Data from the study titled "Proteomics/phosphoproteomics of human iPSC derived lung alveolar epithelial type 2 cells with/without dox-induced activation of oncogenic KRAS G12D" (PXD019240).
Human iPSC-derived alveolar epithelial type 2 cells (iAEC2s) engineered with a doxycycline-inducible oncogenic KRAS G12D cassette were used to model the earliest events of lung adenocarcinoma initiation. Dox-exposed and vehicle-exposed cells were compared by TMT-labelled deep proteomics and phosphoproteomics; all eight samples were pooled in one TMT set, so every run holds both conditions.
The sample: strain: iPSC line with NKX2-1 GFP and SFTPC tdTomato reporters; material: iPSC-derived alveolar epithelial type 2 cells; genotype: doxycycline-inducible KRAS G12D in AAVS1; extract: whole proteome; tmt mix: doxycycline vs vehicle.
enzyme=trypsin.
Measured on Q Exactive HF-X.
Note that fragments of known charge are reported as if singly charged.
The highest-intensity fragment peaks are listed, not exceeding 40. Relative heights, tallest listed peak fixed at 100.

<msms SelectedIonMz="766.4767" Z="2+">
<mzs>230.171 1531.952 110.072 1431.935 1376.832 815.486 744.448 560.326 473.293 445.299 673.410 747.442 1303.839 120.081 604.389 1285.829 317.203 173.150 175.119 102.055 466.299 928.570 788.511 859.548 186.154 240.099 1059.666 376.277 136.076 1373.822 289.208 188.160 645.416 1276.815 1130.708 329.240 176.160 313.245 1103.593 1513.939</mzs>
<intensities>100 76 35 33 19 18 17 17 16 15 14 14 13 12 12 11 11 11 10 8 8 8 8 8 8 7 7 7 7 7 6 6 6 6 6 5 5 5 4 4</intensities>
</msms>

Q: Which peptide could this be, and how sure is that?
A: (tmt)-SGVSLAALK(succ)K(tmt)
Match probability: 90%

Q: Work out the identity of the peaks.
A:
- 230.171: cleaved tag
- 1531.952: precursor
- 815.486: b7
- 744.448: b6
- 560.326: b4
- 473.293: b3
- 445.299: a3
- 673.410: b5
- 604.389: y2
- 317.203: b1
- 928.570: b8
- 788.511: y4
- 859.548: y5
- 1059.666: y7
- 376.277: y1
- 289.208: a1
- 645.416: a5

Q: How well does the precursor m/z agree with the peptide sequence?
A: Calculation gives m/z 766.4766, hence an error of +0.1 ppm.

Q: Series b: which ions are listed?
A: b1, b3, b4, b5, b6, b7 and b8.

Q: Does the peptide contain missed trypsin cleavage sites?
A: Missed sites: 0.